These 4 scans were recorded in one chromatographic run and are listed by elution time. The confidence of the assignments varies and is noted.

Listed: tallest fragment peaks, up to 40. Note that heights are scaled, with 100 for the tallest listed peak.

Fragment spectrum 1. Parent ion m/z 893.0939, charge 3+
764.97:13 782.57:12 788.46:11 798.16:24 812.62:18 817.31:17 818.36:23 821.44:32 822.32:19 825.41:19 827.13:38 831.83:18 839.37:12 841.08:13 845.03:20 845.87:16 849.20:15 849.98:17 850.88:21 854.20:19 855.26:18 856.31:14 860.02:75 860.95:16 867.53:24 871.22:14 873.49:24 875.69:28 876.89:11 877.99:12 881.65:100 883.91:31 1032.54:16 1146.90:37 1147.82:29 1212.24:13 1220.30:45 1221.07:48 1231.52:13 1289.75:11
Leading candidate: VGDGM[Oxidation]NAYMAYRVTTKTSLSMFSK isolated at M+3
Chance of being right: 0.20
Also possible: VGDGMNAYM[Oxidation]AYRVTTKTSLSMFSK isolated at M+3, probability 0.10
The doubt is over which residue is modified.
Interpreted peaks under the best match: 1221.07 = b22^2+ | 825.41 = y14^2+ | 1212.24 = b22-H2O^2+

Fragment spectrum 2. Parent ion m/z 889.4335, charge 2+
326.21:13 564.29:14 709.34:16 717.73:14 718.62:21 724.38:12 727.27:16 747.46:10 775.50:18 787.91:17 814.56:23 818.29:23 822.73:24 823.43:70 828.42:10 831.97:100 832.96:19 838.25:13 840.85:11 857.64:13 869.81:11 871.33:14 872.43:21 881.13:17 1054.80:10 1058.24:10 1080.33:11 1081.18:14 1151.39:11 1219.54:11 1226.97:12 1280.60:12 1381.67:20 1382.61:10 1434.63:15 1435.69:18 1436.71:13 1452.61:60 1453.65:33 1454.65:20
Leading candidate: TN[Deamidated]HQLENLEAETAPLP
Chance of being right: 0.60
Also possible: TNHQ[Deamidated]LENLEAETAPLP, probability 0.25; TNHQLEN[Deamidated]LEAETAPLP, probability 0.10
The doubt is over which residue is modified.
Interpreted peaks under the best match: 831.97 = b15^2+ | 1452.61 = b13 | 1453.65 = b13 M+1 | 1381.67 = b12 | 1435.69 = b13-NH3 | 775.50 = b14^2+ | 1434.63 = b13-H2O | 1436.71 = b13-NH3 M+1 | 326.21 = y3 or a3 | 838.25 = b7 | 724.38 = b6 | 1280.60 = b11 | 1080.33 = b9 | 1151.39 = b10 | 1382.61 = b12 M+1

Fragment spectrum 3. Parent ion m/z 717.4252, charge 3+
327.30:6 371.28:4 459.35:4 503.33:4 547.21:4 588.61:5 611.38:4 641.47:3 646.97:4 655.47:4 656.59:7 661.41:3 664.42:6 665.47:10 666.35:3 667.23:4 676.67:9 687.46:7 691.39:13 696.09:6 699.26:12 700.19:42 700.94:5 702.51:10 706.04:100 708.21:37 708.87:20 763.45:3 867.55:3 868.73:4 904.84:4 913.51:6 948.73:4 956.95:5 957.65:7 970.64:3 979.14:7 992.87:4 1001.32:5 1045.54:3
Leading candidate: unidentified

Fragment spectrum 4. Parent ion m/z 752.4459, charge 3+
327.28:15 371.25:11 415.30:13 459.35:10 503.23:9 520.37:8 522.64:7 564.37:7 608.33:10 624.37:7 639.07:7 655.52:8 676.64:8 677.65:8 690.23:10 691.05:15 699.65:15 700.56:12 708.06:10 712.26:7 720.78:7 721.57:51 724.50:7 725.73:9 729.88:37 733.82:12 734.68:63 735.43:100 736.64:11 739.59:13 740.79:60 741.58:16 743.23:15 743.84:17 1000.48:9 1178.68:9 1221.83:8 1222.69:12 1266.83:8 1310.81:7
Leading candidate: unassigned

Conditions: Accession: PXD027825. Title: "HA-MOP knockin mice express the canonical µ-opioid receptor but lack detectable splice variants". The sample under study is from Mus musculus. HA-tagged mu-opioid receptor (HA-MOP) knock-in mice were used to immunoisolate the receptor from brain, to map agonist-induced phosphorylation and to look for peptides of proposed C-terminal splice variants. Mice received saline, morphine, fentanyl or etonitazene, and the HA-MOP gel band of each brain immunoprecipitate was analysed by repeated nanoLC-MS/MS injections. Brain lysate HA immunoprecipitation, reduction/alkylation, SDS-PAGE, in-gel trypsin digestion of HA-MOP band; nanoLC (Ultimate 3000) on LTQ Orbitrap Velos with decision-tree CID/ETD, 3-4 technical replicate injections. Recorded for this sample: material: brain HA immunoprecipitate, HA-MOP gel band; genotype: HA-MOP knock-in (HA-tagged Oprm1); treatment: saline; extract: anti-HA immunoprecipitation, in-gel tryptic digest. enzyme=trypsin. Recorded with CID fragmentation (instrument: LTQ Orbitrap Velos). Fragments were measured at unit resolution, so match them within 0.5 m/z.